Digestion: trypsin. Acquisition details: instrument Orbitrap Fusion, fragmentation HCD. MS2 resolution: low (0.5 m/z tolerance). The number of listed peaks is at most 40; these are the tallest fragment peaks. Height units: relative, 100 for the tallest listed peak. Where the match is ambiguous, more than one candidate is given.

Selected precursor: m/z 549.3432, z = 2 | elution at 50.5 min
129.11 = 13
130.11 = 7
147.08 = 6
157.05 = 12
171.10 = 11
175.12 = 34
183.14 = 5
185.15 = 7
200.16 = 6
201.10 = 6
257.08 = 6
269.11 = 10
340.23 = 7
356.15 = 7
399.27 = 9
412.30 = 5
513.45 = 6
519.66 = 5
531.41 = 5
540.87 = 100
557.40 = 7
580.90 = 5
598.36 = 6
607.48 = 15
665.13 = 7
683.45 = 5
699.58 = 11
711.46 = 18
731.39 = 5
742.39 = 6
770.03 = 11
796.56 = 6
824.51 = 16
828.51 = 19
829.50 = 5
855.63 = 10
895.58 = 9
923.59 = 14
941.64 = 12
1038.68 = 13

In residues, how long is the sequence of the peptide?
It contains 10 residues.

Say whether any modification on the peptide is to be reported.
No, none to report.

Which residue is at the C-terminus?
Arginine, written R.

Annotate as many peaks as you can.
129.11  a1
157.05  y1-18
175.12  y1
399.27  b3
557.40  y5
598.36  b6
683.45  a7
699.58  y7
711.46  b7
796.56  a8
824.51  b8
828.51  y8
829.50  y8 isotope
895.58  a9
923.59  b9
941.64  y9

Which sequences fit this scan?
1. RLEAAGLLVR, 0.99

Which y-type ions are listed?
y1, y5, y7, y8 and y9.